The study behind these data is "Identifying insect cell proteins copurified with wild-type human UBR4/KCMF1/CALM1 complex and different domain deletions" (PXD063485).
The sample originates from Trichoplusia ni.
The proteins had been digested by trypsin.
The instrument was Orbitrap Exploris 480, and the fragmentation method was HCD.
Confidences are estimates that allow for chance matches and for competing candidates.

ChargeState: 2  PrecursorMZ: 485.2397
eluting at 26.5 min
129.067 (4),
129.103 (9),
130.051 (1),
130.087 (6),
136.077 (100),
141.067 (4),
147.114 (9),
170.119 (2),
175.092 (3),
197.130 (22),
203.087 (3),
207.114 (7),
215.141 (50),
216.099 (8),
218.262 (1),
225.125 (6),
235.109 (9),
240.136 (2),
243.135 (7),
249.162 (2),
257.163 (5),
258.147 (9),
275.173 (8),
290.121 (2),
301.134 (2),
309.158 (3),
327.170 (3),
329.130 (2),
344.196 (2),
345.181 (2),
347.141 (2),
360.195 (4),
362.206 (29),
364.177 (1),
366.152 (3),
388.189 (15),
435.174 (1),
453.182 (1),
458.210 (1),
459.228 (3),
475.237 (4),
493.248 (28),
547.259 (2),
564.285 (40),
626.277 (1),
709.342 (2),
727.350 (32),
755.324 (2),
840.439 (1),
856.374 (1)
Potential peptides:
#1 ELYAMSQK [0.99]
Mods: none; Formula: C42H68N10O14S; Mass error: +1.2 ppm; Species: Trichoplusia ni; Measured neutral mass: 968.465 Da; Order not shown by the fragments: none
Matched peaks: y1 (147.114), y2 (275.173), y3 (362.206), y4 (493.248), y5 (564.285), y6 (727.350), y6²⁺ (364.177), y7 (840.439), b2 (243.135), y1-H2O (129.103), y1-NH3 (130.087), y2-H2O (257.163), y2-NH3 (258.147), y3-H2O (344.196), y3-NH3 (345.181), y4-H2O (475.237), y5-NH3 (547.259), y6-H2O (709.342), b2-H2O (225.125), b3-H2O (388.189), b4-H2O (459.228), a2 (215.141), AM-CO internal (175.092), AM internal (203.087), YA-CO internal (207.114), SQ internal (216.099), YA internal (235.109), AMS internal (290.121), MSQ-H2O internal (329.130), MSQ internal (347.141), YAM internal (366.152), YAMS internal (453.182), imm Y (136.077)